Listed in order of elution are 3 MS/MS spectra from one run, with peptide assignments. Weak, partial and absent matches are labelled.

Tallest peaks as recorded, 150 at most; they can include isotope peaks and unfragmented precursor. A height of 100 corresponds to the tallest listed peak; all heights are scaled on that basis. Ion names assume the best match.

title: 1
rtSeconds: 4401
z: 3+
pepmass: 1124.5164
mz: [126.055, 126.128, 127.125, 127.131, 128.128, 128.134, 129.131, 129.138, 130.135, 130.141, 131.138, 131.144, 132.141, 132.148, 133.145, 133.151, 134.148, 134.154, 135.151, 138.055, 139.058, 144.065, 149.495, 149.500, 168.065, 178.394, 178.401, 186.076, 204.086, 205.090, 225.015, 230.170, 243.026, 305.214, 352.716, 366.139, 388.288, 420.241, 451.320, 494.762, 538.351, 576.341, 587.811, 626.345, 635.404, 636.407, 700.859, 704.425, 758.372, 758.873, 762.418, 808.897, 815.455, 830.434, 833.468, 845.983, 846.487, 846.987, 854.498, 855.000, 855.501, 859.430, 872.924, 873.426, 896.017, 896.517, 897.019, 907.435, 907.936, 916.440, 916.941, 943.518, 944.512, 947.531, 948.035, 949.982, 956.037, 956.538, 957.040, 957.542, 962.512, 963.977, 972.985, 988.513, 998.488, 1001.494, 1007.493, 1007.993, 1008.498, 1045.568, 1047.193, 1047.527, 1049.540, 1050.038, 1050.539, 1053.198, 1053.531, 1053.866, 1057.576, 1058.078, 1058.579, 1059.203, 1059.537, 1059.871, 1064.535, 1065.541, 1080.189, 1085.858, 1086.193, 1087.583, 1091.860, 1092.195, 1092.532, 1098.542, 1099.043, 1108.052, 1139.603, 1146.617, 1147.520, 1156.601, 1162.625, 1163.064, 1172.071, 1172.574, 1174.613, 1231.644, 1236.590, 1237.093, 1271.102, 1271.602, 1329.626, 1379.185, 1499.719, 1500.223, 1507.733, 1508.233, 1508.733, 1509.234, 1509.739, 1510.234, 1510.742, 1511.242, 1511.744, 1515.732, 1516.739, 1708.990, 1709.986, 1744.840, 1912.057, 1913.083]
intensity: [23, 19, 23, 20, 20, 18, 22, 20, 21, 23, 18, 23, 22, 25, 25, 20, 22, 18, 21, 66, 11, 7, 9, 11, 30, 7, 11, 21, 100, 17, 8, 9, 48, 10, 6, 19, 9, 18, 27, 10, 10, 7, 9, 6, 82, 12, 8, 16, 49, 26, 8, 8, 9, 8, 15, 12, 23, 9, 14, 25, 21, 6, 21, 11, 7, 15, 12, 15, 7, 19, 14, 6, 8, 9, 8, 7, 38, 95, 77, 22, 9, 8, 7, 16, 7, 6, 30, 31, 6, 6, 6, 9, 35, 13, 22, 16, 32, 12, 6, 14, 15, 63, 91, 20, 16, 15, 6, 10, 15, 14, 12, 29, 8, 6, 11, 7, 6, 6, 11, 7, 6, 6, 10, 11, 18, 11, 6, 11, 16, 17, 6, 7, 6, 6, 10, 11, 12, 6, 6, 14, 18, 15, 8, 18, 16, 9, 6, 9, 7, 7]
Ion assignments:
| m/z | ion |
|---|---|
| 451.320 | y1 +K[TMTpro] |
| 538.351 | y2 +S |
| 635.404 | y3 +P |
| 1147.520 | y7 |
| 420.241 | b1 +[TMTpro]-D |
| 576.341 | b2 +R |
| 762.418 | b3 +W |
| 988.513 | b5 +PE |
| 494.762 | b5++ |
| 1087.583 | b6 +V |
| 1174.613 | b7 +S |
| 587.811 | b7++ |
| 700.859 | b9++ +PE |
| 1515.732 | b10 +D |
| 758.372 | b10++ |
| 808.897 | b11++ +T |
| 1744.840 | b12 +Q |
| 872.924 | b12++ |
| 916.440 | b13++ +S |
| 972.985 | b14++ +L |
| 704.425 | y4-H3PO4 |
| 352.716 | y4-H3PO4++ |
| 833.468 | y5-H3PO4 |
| 962.512 | y6-H3PO4 |
| 1049.540 | y7-H3PO4 |
| 1162.625 | y8-H3PO4 |
| 1329.626 | y9-H3PO4 |
| 1156.601 | b7-H2O |
| 907.435 | b13-H2O++ |
| 963.977 | b14-H2O++ |
| 1007.493 | b15-H3PO4++ |
| 1172.071 | b18-H3PO4++ |
| 1236.590 | b19-H3PO4++ |
| 1146.617 | a7 |
| 1091.860 | p-H3PO4+++ |
| 305.214 | intact tag |
| 126.128 | tag reporter |
| 127.125 | tag reporter |
| 127.131 | tag reporter |
| 128.128 | tag reporter |
| 128.134 | tag reporter |
| 129.131 | tag reporter |
| 129.138 | tag reporter |
| 130.135 | tag reporter |
| 130.141 | tag reporter |
| 131.138 | tag reporter |
| 131.144 | tag reporter |
| 132.141 | tag reporter |
| 132.148 | tag reporter |
| 133.145 | tag reporter |
| 133.151 | tag reporter |
| 134.148 | tag reporter |
| 134.154 | tag reporter |
| 135.151 | tag reporter |
| 636.407 | y3 M+1 |
| 758.873 | b10++ M+1 |
| 873.426 | b12++ M+1 |
| 907.936 | b13-H2O++ M+1 |
| 916.941 | b13++ M+1 |
| 1007.993 | b15-H3PO4++ M+1 |
| 1008.498 | b15-H3PO4++ M+2 |
| 1050.539 | y7-H3PO4 M+1 |
| 1092.195 | p-H3PO4+++ M+1 |
| 1092.532 | p-H3PO4+++ M+2 |
| 1172.574 | b18-H3PO4++ M+1 |
| 1237.093 | b19-H3PO4++ M+1 |
| 1516.739 | b10 M+1 |
Proposed peptide: [TMTpro]-DRWPEVSPEDTQSLS[Phospho]LSEES[Phospho]PSK[TMTpro]
Estimated probability: 0.75
Competing matches: [TMTpro]-DRWPEVSPEDTQS[Phospho]LSLSEES[Phospho]PSK[TMTpro] (0.15)
The peaks do not settle the modification site.
Observed mass: 3370.527 Da

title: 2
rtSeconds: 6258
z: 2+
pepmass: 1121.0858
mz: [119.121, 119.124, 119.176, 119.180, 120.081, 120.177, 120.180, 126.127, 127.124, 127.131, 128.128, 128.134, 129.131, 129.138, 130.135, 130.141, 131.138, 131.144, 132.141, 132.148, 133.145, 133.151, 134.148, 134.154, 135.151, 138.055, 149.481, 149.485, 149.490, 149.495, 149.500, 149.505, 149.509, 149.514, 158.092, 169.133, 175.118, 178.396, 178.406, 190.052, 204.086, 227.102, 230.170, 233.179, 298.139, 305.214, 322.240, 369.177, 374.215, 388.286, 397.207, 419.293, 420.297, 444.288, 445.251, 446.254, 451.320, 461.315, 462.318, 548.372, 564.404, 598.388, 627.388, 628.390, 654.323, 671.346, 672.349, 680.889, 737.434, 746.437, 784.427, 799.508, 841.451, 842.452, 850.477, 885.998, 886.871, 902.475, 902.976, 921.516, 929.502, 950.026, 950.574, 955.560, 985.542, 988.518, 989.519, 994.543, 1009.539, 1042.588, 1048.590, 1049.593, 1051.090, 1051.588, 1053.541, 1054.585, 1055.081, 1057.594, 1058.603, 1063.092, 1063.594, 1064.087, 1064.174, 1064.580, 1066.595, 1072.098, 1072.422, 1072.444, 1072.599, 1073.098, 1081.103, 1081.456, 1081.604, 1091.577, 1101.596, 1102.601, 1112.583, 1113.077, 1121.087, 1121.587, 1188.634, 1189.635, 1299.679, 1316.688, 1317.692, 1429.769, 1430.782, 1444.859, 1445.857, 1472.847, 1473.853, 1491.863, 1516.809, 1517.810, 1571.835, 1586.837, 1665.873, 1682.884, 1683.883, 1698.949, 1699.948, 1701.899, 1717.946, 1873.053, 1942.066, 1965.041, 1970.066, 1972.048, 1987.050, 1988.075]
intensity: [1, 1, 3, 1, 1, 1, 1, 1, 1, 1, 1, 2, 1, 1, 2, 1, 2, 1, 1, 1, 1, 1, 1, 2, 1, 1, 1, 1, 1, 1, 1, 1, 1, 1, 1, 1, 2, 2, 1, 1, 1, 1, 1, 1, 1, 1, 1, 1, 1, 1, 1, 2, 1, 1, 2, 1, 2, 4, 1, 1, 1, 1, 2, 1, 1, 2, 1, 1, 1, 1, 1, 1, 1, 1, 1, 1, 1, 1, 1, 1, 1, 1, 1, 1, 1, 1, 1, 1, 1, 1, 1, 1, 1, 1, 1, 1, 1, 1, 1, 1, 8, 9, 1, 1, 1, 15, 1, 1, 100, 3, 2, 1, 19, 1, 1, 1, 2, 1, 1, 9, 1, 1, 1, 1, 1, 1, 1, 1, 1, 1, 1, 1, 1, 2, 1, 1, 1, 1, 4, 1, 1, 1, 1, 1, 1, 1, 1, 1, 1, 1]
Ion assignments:
| m/z | ion |
|---|---|
| 175.118 | y1 +R |
| 374.215 | y4 +AGA |
| 445.251 | y5 +A |
| 671.346 | y7 +PE |
| 784.427 | y8 +L |
| 841.451 | y9 +G |
| 988.518 | y10 +F |
| 1101.596 | y11 +L |
| 1188.634 | y12 +S |
| 1316.688 | y13 +Q |
| 1429.769 | y14 +L |
| 1516.809 | y15 +S |
| 461.315 | b1 +[TMTpro]-R |
| 1053.541 | b6 |
| 158.092 | y1-NH3 |
| 654.323 | y7-NH3 |
| 1299.679 | y13-NH3 |
| 1682.884 | y17-H3PO4 |
| 627.388 | b3-H3PO4 |
| 955.560 | b6-H3PO4 |
| 1042.588 | b7-H3PO4 |
| 1472.847 | b11-H3PO4 |
| 1698.949 | b13-H3PO4 |
| 1072.098 | p-H3PO4++ |
| 1112.583 | p-NH3++ |
| 1121.087 | p++ |
| 120.081 | imm(F) |
| 305.214 | intact tag |
| 126.127 | tag reporter |
| 127.124 | tag reporter |
| 127.131 | tag reporter |
| 128.128 | tag reporter |
| 128.134 | tag reporter |
| 129.131 | tag reporter |
| 129.138 | tag reporter |
| 130.135 | tag reporter |
| 130.141 | tag reporter |
| 131.138 | tag reporter |
| 131.144 | tag reporter |
| 132.141 | tag reporter |
| 132.148 | tag reporter |
| 133.145 | tag reporter |
| 133.151 | tag reporter |
| 134.148 | tag reporter |
| 134.154 | tag reporter |
| 135.151 | tag reporter |
| 446.254 | y5 M+1 |
| 462.318 | b1 M+1 |
| 628.390 | b3-H3PO4 M+1 |
| 672.349 | y7 M+1 |
| 842.452 | y9 M+1 |
| 989.519 | y10 M+1 |
| 1102.601 | y11 M+1 |
| 1113.077 | p-NH3++ M+1 |
| 1189.635 | y12 M+1 |
| 1317.692 | y13 M+1 |
| 1430.782 | y14 M+1 |
| 1473.853 | b11-H3PO4 M+1 |
| 1699.948 | b13-H3PO4 M+1 |
Proposed peptide: [TMTpro]-RPS[Phospho]SLQSLFGLPEAAGAR
Estimated probability: 0.55
Competing matches: [TMTpro]-RPSS[Phospho]LQSLFGLPEAAGAR (0.20); [TMTpro]-RPSSLQS[Phospho]LFGLPEAAGAR (0.15)
The peaks do not settle the modification site.
Observed mass: 2240.157 Da

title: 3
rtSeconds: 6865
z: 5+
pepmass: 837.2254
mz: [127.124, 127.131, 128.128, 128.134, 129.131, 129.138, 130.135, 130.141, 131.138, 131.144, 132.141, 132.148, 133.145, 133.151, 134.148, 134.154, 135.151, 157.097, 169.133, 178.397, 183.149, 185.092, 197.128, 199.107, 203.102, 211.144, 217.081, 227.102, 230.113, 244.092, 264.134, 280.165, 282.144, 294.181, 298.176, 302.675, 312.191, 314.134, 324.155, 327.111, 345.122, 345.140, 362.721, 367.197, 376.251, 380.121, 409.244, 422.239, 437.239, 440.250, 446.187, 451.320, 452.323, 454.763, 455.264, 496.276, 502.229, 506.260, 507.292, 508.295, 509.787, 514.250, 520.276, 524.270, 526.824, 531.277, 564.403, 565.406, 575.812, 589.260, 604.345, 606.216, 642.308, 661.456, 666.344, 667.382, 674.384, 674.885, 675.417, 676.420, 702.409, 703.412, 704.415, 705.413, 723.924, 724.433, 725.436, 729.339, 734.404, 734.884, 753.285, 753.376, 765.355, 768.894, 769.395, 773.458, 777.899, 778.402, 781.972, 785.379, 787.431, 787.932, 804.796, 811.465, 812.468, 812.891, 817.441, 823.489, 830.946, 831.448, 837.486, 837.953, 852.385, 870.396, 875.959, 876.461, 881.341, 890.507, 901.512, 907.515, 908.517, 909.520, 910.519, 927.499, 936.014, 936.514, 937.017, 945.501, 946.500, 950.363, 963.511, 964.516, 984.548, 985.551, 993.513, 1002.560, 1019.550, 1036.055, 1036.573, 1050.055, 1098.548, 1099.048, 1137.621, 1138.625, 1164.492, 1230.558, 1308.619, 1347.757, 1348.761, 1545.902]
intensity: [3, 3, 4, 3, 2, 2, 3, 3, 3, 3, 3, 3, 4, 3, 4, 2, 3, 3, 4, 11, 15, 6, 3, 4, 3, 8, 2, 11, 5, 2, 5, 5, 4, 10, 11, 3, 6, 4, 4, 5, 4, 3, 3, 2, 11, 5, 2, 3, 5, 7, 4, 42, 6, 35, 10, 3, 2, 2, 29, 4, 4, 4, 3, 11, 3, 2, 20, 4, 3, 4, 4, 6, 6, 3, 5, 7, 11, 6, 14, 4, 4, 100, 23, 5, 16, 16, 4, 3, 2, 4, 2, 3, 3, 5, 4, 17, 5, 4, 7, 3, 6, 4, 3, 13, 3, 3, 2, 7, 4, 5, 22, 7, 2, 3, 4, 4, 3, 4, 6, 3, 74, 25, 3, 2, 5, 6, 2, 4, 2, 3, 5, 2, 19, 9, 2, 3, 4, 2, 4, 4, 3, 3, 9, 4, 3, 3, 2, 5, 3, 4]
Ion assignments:
| m/z | ion |
|---|---|
| 451.320 | y1 +K[TMTpro] |
| 564.403 | y2 +I |
| 724.433 | y3 +C[Carbamidomethyl] |
| 362.721 | y3++ |
| 811.465 | y4 +S |
| 908.517 | y5 +P |
| 454.763 | y5++ |
| 1036.573 | y6 +Q |
| 1137.621 | y7 +T |
| 1347.757 | y9 +PI |
| 674.384 | y9++ |
| 787.431 | y11++ +PE |
| 830.946 | y12++ +S |
| 936.014 | y14++ +PI |
| 376.251 | b1 +[TMTpro]-A |
| 507.292 | b2 +M |
| 604.345 | b3 +P |
| 703.412 | b4 +V |
| 901.512 | b6 +PT |
| 1002.560 | b7 +T |
| 890.507 | y5-H2O |
| 1019.550 | y6-NH3 |
| 509.787 | y6-H2O++ |
| 927.499 | y14-NH3++ |
| 984.548 | b7-H2O |
| 675.417 | a4 |
| 157.097 | internal SP-CO |
| 169.133 | internal PV-CO |
| 183.149 | internal PI-CO |
| 185.092 | internal SP |
| 197.128 | internal PV |
| 199.107 | internal PT |
| 203.102 | internal TT |
| 211.144 | internal PI |
| 217.081 | internal TD |
| 227.102 | internal PE |
| 230.113 | internal TQ |
| 244.092 | internal DQ |
| 280.165 | internal VPT-H2O |
| 294.181 | internal PVP |
| 298.176 | internal VPT |
| 312.191 | internal PIT |
| 314.134 | internal SPE |
| 324.155 | internal PEP |
| 327.111 | internal PSC[Carbamidomethyl]-H2O |
| 345.122 | internal PSC[Carbamidomethyl] |
| 345.140 | internal TDQ |
| 437.239 | internal PEPI |
| 440.250 | internal PITQ |
| 446.187 | internal TTDQ |
| 496.276 | internal PVPTT |
| 502.229 | internal PEFQ |
| 514.250 | internal PVTTD |
| 524.270 | internal PISPE |
| 642.308 | internal PVTTDQ |
| 666.344 | internal PEPITQ |
| 127.124 | tag reporter |
| 127.131 | tag reporter |
| 128.128 | tag reporter |
| 128.134 | tag reporter |
| 129.131 | tag reporter |
| 129.138 | tag reporter |
| 130.135 | tag reporter |
| 130.141 | tag reporter |
| 131.138 | tag reporter |
| 131.144 | tag reporter |
| 132.141 | tag reporter |
| 132.148 | tag reporter |
| 133.145 | tag reporter |
| 133.151 | tag reporter |
| 134.148 | tag reporter |
| 134.154 | tag reporter |
| 135.151 | tag reporter |
| 452.323 | y1 M+1 |
| 455.264 | y5++ M+1 |
| 508.295 | b2 M+1 |
| 565.406 | y2 M+1 |
| 674.885 | y9++ M+1 |
| 676.420 | a4 M+1 |
| 704.415 | b4 M+1 |
| 705.413 | b4 M+2 |
| 725.436 | y3 M+1 |
| 787.932 | y11++ M+1 |
| 812.468 | y4 M+1 |
| 831.448 | y12++ M+1 |
| 909.520 | y5 M+1 |
| 910.519 | y5 M+2 |
| 936.514 | y14++ M+1 |
| 937.017 | y14++ M+2 |
| 985.551 | b7-H2O M+1 |
| 1138.625 | y7 M+1 |
| 1348.761 | y9 M+1 |
Proposed peptide: [TMTpro]-AMPVPTTPEFQS[Phospho]PVTTDQPISPEPITQPSC[Carbamidomethyl]IK[TMTpro]
Estimated probability: 0.65
Competing matches: [TMTpro]-AMPVPTT[Phospho]PEFQSPVTTDQPISPEPITQPSC[Carbamidomethyl]IK[TMTpro] (0.25); [TMTpro]-AMPVPTTPEFQSPVT[Phospho]TDQPISPEPITQPSC[Carbamidomethyl]IK[TMTpro] (0.05)
The peaks do not settle the modification site.
Observed mass: 4181.091 Da

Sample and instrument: The sample comes from Homo sapiens. The study examines the dependency of acute leukemia cells on noncanonical PI3Kγ signaling, including PAK1 as a substrate, and the effects of the PI3Kγ inhibitor eganelisib. These runs are two injections of one TMTpro-18plex multiplexed phosphopeptide-enriched sample, so the conditions are mixed within each run. Recorded for this sample: extract: phosphopeptide enrichment (Fe-NTA). Protease used: trypsin. The peptide ions were fragmented by HCD; the mass spectrometer was Orbitrap Fusion Lumos.